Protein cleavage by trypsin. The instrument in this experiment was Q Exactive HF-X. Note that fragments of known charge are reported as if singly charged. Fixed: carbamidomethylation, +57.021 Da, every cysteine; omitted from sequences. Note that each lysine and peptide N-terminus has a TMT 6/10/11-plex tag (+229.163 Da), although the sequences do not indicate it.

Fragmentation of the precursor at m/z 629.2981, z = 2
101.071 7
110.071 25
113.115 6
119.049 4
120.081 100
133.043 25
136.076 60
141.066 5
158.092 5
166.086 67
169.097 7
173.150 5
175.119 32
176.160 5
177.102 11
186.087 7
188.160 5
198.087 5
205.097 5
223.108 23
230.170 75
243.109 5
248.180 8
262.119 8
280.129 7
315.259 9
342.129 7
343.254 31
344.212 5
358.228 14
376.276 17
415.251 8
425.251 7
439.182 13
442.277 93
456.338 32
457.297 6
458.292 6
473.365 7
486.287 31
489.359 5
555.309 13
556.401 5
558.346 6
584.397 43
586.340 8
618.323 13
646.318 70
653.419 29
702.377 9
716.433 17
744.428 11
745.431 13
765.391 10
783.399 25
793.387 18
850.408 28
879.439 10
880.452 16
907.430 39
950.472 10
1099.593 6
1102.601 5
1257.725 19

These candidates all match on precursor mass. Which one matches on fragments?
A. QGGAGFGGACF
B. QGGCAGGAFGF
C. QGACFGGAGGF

Candidate C. In terms of matched b and y ions, the counts are 3 for A, 4 for B and 10 for C.

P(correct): 0.99
Marked peaks:
mz,ion
101.071,immonium Q
120.081,immonium F
133.043,immonium C(cam)
166.086,y1
186.087,GGA internal
205.097,y2-H2O
223.108,y2
230.170,cleaved tag
243.109,GGAG internal
262.119,y3-H2O
280.129,y3
358.228,b1
415.251,b2
458.292,a3
486.287,b3
618.323,a4
646.318,b4
765.391,a5
793.387,b5
850.408,b6
879.439,a7
907.430,b7